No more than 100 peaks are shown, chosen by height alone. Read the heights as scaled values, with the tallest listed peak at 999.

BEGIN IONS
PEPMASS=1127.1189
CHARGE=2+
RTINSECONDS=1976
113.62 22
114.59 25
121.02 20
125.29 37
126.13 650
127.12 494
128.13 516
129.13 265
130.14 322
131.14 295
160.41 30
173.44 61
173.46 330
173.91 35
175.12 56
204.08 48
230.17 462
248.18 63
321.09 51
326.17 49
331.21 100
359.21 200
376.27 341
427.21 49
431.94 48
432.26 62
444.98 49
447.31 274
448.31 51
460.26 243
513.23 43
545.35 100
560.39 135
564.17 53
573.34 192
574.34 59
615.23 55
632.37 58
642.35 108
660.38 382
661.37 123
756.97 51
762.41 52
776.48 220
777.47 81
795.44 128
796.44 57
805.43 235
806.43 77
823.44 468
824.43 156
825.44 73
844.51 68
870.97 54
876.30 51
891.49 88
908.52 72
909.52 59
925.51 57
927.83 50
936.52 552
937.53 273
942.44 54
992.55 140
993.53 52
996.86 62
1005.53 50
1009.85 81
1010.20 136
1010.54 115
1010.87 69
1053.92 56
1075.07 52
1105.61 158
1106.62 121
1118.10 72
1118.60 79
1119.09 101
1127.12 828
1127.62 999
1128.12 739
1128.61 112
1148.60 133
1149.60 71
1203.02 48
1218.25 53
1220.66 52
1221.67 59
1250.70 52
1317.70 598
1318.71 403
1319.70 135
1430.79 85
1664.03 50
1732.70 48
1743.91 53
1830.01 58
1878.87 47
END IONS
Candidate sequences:
1. [+229.1629]-ETLSYLPDLTDSELAK[+229.1629] (99%)
Modified residues: a TMT 6/10/11-plex tag on the N-terminus and a TMT 6/10/11-plex tag on K16
Formula: C95[13C]8H167N19[15N]2O34
Calculated monoisotopic mass: 2252.2193 Da
Backbone bonds with an ion: 14 of 15
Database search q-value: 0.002
Identified fragments: 376.27 = y1, 447.31 = y2, 560.39 = y3, 776.48 = y5, 891.49 = y6, 992.55 = y7, 1105.61 = y8, 1220.66 = y9, 1317.70 = y10, 1430.79 = y11, 359.21 = b1, 460.26 = b2, 573.34 = b3, 660.38 = b4, 823.44 = b5, 936.52 = b6, 1148.60 = b8, 642.35 = b4-H2O, 805.43 = b5-H2O, 331.21 = a1, 432.26 = a2, 545.35 = a3, 795.44 = a5, 908.52 = a6, 1118.10 = parent-H2O²⁺, 1127.12 = parent²⁺, 326.17 = int. LPD, 427.21 = int. PDLT, 230.17 = cleaved tag, 126.13 = reporter, 127.12 = reporter, 128.13 = reporter, 129.13 = reporter, 130.14 = reporter, 131.14 = reporter, 448.31 = y2 M+1, 574.34 = b3 M+1, 796.44 = a5 M+1, 806.43 = b5-H2O M+1, 909.52 = a6 M+1, 937.53 = b6 M+1, 1106.62 = y8 M+1, 1118.60 = parent-H2O²⁺ M+1, 1119.09 = parent-H2O²⁺ M+2, 1127.62 = parent²⁺ M+1, 1128.12 = parent²⁺ M+2, 1149.60 = b8 M+1, 1221.67 = y9 M+1, 1318.71 = y10 M+1

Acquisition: Taxon: Arabidopsis thaliana. Experimental condition: material: seedling. Cleavage enzyme: trypsin. Spectra from Q Exactive, fragmentation method HCD.